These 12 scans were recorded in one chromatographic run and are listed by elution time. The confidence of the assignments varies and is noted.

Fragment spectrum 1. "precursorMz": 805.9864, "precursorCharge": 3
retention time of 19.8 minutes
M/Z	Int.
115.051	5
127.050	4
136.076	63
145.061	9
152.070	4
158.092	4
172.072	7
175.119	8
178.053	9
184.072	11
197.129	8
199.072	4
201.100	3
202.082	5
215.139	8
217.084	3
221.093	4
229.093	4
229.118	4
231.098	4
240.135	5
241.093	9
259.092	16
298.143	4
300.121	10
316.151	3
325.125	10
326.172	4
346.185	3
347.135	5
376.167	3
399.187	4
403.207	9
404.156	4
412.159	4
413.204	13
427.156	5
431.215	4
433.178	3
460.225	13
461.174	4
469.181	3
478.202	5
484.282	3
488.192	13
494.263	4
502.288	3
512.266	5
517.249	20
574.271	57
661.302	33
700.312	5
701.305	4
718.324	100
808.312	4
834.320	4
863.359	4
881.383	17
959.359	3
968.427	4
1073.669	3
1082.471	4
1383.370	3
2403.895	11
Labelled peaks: no assignments
Best candidate: unidentified

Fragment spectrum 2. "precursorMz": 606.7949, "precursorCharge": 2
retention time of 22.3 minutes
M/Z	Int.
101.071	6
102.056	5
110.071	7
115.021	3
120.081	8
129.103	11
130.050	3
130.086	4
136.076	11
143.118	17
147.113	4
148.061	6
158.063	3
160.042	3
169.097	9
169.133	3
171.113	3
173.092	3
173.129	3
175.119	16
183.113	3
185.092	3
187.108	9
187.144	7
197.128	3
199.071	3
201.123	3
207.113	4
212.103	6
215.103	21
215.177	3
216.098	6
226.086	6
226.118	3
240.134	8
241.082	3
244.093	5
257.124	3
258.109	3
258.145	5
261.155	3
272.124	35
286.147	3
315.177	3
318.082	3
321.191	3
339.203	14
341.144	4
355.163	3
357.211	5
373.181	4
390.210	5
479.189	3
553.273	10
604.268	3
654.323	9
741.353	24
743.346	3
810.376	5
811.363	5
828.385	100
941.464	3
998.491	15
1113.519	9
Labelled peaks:
175.12 → y1
390.21 → y3
553.27 → y4
654.32 → y5
741.35 → y6
828.39 → y7
941.46 → y8
998.49 → y9
1113.52 → y10
215.10 → b2
272.12 → b3
373.18 → y3-NH3
810.38 → y7-H2O
811.36 → y7-NH3
187.11 → a2
143.12 → internal GI-CO
171.11 → internal GI
173.13 → internal IS-CO
183.11 → internal IS-H2O
201.12 → internal IS
216.10 → internal SQ
240.13 → internal GIS-H2O
258.15 → internal GIS
101.07 → Q immonium
136.08 → Y immonium
Best candidate: VDGISSTYSQR
Assignment confidence: 0.99
Next best: none found

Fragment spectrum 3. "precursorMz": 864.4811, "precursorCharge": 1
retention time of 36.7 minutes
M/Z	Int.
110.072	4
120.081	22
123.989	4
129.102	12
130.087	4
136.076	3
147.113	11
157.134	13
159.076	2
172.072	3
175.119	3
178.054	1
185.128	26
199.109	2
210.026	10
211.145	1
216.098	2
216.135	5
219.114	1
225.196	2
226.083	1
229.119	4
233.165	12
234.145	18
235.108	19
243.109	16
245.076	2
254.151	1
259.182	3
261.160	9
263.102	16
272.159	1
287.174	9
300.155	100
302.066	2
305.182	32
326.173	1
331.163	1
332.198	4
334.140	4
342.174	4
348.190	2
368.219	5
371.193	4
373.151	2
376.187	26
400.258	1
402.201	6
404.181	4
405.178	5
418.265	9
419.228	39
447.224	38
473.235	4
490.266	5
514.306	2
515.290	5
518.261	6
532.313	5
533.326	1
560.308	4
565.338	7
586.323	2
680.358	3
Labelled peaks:
147.11 → y1
234.15 → y2
305.18 → y3
418.27 → y4
565.34 → y5
680.36 → y6
185.13 → b2
300.16 → b3
447.22 → b4
560.31 → b5
129.10 → y1-H2O
216.14 → y2-H2O
400.26 → y4-H2O
157.13 → a2
272.16 → a3
419.23 → a4
532.31 → a5
159.08 → internal AS
229.12 → internal LD
233.17 → internal FI-CO
235.11 → internal DF-CO
261.16 → internal FI
263.10 → internal DF
332.20 → internal FIA
376.19 → internal LDF
120.08 → F immonium
Best candidate: ALDFIASK
Assignment confidence: 0.99
Next best: none found

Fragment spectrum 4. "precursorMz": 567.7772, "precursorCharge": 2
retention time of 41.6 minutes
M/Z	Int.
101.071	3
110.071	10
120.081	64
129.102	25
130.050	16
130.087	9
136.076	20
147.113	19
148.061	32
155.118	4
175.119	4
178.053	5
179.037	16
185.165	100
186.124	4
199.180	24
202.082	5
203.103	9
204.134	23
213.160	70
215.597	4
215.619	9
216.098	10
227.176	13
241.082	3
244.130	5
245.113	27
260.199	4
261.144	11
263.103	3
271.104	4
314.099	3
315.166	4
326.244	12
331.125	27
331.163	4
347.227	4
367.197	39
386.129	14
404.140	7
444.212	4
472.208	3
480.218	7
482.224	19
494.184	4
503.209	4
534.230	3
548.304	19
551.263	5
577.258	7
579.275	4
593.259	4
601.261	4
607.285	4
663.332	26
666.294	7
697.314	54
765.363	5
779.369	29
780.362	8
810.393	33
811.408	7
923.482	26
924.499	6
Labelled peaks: no assignments
Best candidate: none found
Seems to contain ions of: VLLLSQDYGK, charge 2, m/z 568.32; its peaks: y1 147.11, y2 204.13, b2 213.16, b3 326.24, y3 367.20, y4 482.22, y6 697.31, y8 923.48

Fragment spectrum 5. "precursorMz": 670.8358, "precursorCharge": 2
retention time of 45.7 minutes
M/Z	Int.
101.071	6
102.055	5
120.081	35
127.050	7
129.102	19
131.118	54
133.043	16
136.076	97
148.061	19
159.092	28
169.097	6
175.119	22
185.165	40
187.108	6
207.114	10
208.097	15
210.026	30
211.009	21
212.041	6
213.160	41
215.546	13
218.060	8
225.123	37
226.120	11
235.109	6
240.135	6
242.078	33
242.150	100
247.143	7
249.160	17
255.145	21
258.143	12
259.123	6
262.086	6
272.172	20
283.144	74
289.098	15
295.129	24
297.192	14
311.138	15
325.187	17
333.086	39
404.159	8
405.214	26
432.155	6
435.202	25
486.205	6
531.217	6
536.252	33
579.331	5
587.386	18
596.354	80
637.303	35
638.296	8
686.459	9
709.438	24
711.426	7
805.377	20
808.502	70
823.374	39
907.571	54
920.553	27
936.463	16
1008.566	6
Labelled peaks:
435.20 → y3
536.25 → y4
637.30 → y5
823.37 → y6
936.46 → y7
242.15 → b2
405.21 → b3
129.10 → y1-H2O
258.14 → y2-NH3
805.38 → y6-H2O
225.12 → b2-NH3
101.07 → Q immonium
133.04 → C(cam) immonium
136.08 → Y immonium
159.09 → W immonium
Best candidate: LQYLWTTC[Carbamidomethyl]QK
Assignment confidence: 0.99
Next best: none found

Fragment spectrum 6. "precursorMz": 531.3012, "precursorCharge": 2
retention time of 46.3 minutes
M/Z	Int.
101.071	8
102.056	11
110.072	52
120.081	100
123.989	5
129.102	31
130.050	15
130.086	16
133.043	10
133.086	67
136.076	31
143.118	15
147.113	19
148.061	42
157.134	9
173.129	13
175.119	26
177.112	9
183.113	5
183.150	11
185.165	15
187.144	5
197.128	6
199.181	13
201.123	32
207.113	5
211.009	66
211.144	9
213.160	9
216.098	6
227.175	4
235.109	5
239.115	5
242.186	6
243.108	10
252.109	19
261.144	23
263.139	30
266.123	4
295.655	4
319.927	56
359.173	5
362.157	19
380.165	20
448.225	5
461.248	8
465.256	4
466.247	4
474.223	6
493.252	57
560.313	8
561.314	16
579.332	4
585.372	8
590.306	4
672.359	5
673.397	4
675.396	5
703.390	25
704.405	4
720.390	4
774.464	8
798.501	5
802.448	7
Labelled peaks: no assignments
Best candidate: unknown

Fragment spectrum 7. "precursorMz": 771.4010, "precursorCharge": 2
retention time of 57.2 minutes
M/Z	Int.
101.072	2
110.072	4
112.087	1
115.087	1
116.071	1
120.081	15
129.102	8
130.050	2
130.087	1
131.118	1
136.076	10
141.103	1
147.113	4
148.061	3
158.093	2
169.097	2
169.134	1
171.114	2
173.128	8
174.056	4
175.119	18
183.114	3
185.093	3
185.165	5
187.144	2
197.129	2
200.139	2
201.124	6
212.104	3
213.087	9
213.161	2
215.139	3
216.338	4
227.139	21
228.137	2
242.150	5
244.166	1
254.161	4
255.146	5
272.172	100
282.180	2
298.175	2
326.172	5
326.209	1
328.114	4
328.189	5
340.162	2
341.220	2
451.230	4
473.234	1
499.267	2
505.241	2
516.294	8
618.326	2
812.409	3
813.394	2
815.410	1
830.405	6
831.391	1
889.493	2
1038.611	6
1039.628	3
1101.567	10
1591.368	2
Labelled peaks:
175.12 → y1
272.17 → y2
889.49 → y7
1101.57 → y9
227.14 → b2
326.21 → b3
158.09 → y1-NH3
254.16 → y2-H2O
255.15 → y2-NH3
185.09 → internal DP-CO
185.17 → internal LV-CO
213.09 → internal DP
213.16 → internal LV
326.17 → internal PDI
328.11 → internal DPD
328.19 → internal LVD
505.24 → internal FNKD
112.09 → R-NH3 immonium
120.08 → F immonium
Best candidate: [Acetyl]-ALVDPDIFNKDPR
Assignment confidence: 0.55
Next best: none found

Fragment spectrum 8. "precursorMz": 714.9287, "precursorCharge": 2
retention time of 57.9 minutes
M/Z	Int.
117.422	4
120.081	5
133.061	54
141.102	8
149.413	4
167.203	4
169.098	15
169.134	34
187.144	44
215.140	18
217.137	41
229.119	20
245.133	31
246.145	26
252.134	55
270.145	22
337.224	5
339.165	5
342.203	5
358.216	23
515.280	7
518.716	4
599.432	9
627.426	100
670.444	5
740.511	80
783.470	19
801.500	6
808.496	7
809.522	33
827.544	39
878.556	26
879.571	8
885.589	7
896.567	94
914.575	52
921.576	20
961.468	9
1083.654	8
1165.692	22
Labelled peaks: no assignments
Best candidate: not identified

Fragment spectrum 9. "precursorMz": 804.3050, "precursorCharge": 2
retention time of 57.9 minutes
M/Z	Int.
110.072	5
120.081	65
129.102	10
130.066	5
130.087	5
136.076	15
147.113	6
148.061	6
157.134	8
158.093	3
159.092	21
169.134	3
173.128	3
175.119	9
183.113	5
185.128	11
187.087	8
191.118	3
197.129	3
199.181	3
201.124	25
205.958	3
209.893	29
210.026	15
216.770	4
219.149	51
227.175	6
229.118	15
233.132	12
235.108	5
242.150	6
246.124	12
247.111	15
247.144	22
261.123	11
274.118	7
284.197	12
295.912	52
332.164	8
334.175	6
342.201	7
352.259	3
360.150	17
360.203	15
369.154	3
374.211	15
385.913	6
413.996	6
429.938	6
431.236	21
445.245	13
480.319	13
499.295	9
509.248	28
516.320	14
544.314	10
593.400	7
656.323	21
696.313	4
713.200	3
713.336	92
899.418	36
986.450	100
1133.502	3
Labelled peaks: no assignments
Best candidate: not identified

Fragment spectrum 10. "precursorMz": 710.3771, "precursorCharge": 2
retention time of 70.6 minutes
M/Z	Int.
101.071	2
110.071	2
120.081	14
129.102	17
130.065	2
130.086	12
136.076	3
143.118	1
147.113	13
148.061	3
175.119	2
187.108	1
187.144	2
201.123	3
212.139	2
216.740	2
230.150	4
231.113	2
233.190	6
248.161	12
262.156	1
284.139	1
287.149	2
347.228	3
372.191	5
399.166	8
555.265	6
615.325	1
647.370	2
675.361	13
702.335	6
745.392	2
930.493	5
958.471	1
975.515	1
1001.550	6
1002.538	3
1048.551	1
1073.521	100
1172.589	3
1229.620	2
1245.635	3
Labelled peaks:
147.11 → y1
248.16 → y2
347.23 → y3
745.39 → y6
1048.55 → y8
372.19 → b3
675.36 → b5
1073.52 → b8
1172.59 → b9
129.10 → y1-H2O
130.09 → y1-NH3
230.15 → y2-H2O
231.11 → a2
647.37 → a5
201.12 → internal VT
284.14 → internal PW
399.17 → internal PWD
555.27 → internal RPWD
101.07 → Q immonium
120.08 → F immonium
Best candidate: [Gln->pyro-Glu]-QFLFRPWDVTK
Assignment confidence: 0.99
Next best: none found

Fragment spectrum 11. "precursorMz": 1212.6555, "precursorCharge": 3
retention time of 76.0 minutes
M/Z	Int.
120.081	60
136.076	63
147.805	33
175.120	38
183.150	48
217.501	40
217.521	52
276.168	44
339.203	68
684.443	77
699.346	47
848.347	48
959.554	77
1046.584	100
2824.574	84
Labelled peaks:
175.12 → y1
276.17 → y2
684.44 → y6
959.55 → y9
1046.58 → y10
699.35 → b14++
339.20 → internal PLQ
136.08 → Y immonium
Best candidate: HAVPTNSLTGNAYALSSPLQLLAAQASSSTPVVITR
Assignment confidence: 0.60
Next best: none found

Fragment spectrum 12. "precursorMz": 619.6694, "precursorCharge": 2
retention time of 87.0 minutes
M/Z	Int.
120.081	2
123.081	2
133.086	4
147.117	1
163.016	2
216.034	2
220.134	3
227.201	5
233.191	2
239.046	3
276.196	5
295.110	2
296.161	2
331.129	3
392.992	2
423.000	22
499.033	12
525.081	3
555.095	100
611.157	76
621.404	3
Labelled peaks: no assignments
Best candidate: no reliable match

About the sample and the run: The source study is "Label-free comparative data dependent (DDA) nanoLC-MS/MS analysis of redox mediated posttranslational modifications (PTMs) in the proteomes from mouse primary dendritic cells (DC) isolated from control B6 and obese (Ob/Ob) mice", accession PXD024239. Sample from Mus musculus. Cleaved with trypsin. Measured on Q Exactive HF.